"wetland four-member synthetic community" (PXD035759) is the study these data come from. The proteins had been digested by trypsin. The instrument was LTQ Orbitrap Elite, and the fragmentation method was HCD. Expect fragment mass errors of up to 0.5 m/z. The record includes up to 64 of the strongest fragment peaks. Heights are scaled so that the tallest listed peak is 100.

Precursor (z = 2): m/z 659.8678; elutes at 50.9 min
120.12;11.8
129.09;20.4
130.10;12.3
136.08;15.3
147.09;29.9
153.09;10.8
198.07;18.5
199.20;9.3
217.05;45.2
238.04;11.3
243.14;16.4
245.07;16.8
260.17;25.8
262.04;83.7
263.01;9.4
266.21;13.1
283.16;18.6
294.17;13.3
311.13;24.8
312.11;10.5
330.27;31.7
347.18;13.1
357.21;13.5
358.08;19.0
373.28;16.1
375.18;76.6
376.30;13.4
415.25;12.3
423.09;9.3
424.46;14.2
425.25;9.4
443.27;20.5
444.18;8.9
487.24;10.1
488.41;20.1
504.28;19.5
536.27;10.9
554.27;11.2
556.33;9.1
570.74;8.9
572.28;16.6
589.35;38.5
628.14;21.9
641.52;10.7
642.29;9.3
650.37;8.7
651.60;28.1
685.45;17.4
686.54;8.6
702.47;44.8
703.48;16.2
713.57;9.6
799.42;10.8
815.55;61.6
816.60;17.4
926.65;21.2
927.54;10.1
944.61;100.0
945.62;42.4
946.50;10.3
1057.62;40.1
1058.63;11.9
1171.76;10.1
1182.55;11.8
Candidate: M(+15.99)NIELLTDILK [99%]
PTMs: oxidation on M1
Calculated monoisotopic mass: 1317.7214 Da
Mass error: -0.3 ppm
Bond coverage: 10 of 10
Species: Ruminiclostridium cellulolyticum
Precursor neutral mass: 1317.721 Da
Marked peaks: a1 120.12, y1-H2O 129.09, y1 147.09, y2-NH3 243.14, b2-NH3 245.07, y2 260.17, b2 262.04, a3 347.18, b3-H2O 357.21, b3-NH3 358.08, y3 373.28, b3 375.18, b3 M+1 376.30, b4-NH3 487.24, y4 488.41, b4 504.28, y5 589.35, y6-NH3 685.45, y6-NH3 M+1 686.54, y6 702.47, y6 M+1 703.48, y7 815.55, y7 M+1 816.60, y8 944.61, y8 M+1 945.62, y9 1057.62, y9 M+1 1058.63, y10 1171.76